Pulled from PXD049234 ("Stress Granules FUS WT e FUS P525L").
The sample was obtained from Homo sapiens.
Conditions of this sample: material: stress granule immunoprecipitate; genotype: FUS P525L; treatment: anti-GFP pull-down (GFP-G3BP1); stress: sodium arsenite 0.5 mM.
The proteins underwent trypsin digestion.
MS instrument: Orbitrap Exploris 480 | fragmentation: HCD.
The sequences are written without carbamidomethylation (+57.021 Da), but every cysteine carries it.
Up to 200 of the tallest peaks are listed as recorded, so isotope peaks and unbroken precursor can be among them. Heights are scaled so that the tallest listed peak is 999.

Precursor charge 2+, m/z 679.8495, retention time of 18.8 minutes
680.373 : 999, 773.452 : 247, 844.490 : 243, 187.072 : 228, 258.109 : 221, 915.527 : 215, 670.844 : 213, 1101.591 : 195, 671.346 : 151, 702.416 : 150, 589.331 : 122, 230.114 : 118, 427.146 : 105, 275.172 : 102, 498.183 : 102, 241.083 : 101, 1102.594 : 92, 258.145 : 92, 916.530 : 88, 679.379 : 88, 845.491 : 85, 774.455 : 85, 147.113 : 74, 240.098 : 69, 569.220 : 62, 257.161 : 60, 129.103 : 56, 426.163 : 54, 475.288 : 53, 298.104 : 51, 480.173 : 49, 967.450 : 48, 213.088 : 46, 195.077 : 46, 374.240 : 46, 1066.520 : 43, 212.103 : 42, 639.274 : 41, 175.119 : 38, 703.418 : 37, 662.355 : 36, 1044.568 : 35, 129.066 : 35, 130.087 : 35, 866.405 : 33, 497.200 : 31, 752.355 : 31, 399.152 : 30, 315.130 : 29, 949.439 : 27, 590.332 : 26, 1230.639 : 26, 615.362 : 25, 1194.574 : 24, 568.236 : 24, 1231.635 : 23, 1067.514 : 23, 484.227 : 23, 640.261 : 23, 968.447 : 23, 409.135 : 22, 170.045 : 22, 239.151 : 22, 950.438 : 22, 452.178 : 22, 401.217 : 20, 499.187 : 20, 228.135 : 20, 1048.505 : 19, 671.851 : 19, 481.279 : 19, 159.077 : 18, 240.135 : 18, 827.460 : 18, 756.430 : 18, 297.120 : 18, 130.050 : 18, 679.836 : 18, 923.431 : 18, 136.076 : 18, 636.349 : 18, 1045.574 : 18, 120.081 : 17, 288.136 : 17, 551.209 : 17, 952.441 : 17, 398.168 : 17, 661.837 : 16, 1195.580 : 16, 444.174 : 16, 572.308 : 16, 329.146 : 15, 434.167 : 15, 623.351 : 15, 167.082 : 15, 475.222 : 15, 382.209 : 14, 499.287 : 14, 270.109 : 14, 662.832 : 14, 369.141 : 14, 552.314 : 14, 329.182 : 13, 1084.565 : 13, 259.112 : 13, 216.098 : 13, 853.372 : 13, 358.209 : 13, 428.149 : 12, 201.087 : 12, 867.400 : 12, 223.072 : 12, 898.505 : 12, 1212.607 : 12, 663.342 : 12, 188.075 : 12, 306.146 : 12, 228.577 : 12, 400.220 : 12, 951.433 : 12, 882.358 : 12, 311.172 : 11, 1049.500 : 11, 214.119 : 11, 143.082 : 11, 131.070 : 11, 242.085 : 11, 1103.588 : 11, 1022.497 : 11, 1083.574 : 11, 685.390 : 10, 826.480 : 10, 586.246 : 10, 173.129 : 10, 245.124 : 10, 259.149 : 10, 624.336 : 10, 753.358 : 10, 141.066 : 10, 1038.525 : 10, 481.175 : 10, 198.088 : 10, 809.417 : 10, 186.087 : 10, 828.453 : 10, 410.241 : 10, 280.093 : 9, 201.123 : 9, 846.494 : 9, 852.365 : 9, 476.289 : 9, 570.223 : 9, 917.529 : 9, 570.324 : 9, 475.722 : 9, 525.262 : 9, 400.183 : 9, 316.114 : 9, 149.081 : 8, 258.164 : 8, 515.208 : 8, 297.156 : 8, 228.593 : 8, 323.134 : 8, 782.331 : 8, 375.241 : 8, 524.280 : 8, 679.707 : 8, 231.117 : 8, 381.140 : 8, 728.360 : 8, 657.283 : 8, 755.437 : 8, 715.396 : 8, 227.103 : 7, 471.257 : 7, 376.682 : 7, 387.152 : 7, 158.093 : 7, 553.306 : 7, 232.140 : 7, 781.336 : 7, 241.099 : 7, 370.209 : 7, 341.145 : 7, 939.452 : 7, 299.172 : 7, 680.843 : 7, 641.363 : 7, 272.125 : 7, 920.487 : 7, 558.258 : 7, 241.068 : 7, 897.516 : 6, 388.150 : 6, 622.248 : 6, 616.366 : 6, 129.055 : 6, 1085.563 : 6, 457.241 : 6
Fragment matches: y1-18 (129.103), y1-17 (130.087), int. AA (143.082), y1 (147.113), int. EG-28 (159.077), int. TV-28 (173.129), int. EG (187.072), int. EG 13C (188.075), int. NT-18 (198.088), int. EA (201.087), int. TV (201.123), int. AAA (214.119), int. NT (216.098), int. LN (228.135), a2 (230.114), a2 13C (231.117), b2-18 (240.098), b2-17 (241.083), b2-17 13C (242.085), y2-18 (257.161), b2 (258.109), y2-17 (258.145), y2-18 13C (258.164), b2 13C (259.112), y2-17 13C (259.149), int. EAA (272.125), y2 (275.172), b3-18 (297.120), b3-17 (298.104), int. ALN (299.172), int. LNT-18 (311.172), b3 (315.130), int. EGE (316.114), int. GEAA (329.146), int. LNT (329.182), int. AALN (370.209), y3 (374.240), y3 13C (375.241), int. EGEA (387.152), int. ALNT (400.220), b4-18 (426.163), b4-17 (427.146), b4-17 13C (428.149), b4 (444.174), y4 (475.288), y4 13C (476.289), b5-18 (497.200), b5-17 (498.183), b5-17 13C (499.187), b5 (515.208), b6-18 (568.236), b6-17 (569.220), b6-17 13C (570.223), y5-17 (572.308), b6 (586.246), y5 (589.331), y5 13C (590.332), b7-18 (639.274), b7-17 (640.261), b7 (657.283), parent-18(2+) (670.844), parent-18(2+) 13C (671.346), parent-18(2+) 13C2 (671.851), y6-17 (685.390), y6 (702.416), y6 13C (703.418), b8-18 (752.355), b8-18 13C (753.358), y7-18 (755.437), y7-17 (756.430), y7 (773.452), y7 13C (774.455), y8-18 (826.480), y8-17 (827.460), y8 (844.490), y8 13C (845.491), y8 13C2 (846.494), b9-18 (866.405), y9-18 (897.516), y9-17 (898.505), y9 (915.527), y9 13C (916.530), y9 13C2 (917.529), b10-18 (967.450), b10-18 13C (968.447), y10 (1044.568), y10 13C (1045.574), b11-18 (1066.520), y11-18 (1083.574), y11-17 (1084.565), y11-17 13C (1085.563), y11 (1101.591), y11 13C (1102.594), y11 13C2 (1103.588), b12-18 (1194.574), b12-18 13C (1195.580), y12 (1230.639), y12 13C (1231.635)
Possible identities:
  QEGEAAALNTVQK (99%)
Mods: none
Elemental formula: C56H95N17O22
Calculated mass: 1357.6838 Da
Precursor mass error: +0.5 ppm
Explained intensity: 64%
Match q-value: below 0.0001
Source protein: Rootletin (CROCC, Q5TZA2)
Protein positions: 1823-1835
Measured neutral mass: 1357.684 Da